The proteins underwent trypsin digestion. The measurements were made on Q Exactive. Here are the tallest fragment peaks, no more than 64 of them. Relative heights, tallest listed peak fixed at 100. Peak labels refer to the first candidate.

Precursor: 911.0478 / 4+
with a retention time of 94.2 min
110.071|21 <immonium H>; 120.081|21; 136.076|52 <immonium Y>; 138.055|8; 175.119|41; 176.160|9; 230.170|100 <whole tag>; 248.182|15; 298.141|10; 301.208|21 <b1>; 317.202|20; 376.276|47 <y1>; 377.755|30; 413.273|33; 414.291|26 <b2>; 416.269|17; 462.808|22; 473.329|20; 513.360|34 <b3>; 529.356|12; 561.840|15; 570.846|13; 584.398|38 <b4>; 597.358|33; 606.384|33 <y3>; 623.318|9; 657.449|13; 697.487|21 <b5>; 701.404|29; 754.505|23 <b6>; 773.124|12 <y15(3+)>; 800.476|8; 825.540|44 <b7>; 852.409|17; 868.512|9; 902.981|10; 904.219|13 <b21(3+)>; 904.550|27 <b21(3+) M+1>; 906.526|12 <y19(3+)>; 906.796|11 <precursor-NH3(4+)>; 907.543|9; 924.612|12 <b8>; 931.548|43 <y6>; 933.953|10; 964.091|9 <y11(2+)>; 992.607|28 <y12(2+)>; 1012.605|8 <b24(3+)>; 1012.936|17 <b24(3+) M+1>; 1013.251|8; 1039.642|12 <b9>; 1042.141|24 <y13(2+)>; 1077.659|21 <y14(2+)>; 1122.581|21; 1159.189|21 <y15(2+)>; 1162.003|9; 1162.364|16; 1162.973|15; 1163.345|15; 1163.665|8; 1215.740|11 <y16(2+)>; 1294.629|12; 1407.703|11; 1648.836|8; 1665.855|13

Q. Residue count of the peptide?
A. 27 residues long.

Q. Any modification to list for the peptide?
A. Yes, the peptide has a TMT 6/10/11-plex tag on the N-terminus, a TMT 6/10/11-plex tag on K18, a TMT 6/10/11-plex tag on K21 and a TMT 6/10/11-plex tag on K27.

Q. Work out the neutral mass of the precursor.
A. Applying (m/z − 1.00728) × 4 yields 3640.162 Da.

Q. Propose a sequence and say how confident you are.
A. [TMT6plex]-ALVALGAVDTALYAVGGK[TMT6plex]SHK[TMT6plex]PLDMVK[TMT6plex], 0.99
Likely interfering peptide: [TMT6plex]-SVLGDVGITEVFSDR (2+, m/z 911.99): y1 175.119, b2 416.269, b3 529.356, y5 623.318, b5 701.404, b6 800.476, y10 1122.581, y12 1294.629